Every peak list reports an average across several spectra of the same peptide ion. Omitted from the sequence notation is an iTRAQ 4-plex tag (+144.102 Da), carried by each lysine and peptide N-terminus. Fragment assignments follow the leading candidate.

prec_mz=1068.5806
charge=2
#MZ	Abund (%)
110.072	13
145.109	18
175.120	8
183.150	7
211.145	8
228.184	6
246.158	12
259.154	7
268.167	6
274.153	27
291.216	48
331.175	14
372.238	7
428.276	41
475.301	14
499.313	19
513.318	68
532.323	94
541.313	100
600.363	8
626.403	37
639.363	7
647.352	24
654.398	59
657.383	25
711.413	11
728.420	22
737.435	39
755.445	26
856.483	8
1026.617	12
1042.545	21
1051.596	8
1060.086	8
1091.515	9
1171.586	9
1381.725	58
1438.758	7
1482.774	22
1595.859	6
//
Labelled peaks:
541.313  b4
513.318  a4
654.398  b5
1381.725  y12
291.216  y1
428.276  y2
737.435  b6-H2O
626.403  a5
274.153  b1
755.445  b6
657.383  y5
1482.774  y13
728.420  y6
1042.545  y9
499.313  y3
145.109  intact tag
331.175  b2
110.072  imm(H)
246.158  a1
1171.586  y10
856.483  y7
600.363  y4
211.145  internal-PI
183.150  internal-PI-CO
268.167  internal-GPI
1595.859  y14
Leading candidate: EGPIITPLEGEQAGTAHK, probability 99%
Elemental formula: C88[13C]6H154N24[15N]2O30; Calculated monoisotopic mass: 2135.1466 Da; Cleavages seen: 14 of 17; Stretches of unproven order: P3-I4, P7-L8, G10-E11

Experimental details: The specimen is from Plasmodium falciparum. MS2 fragmentation method: HCD.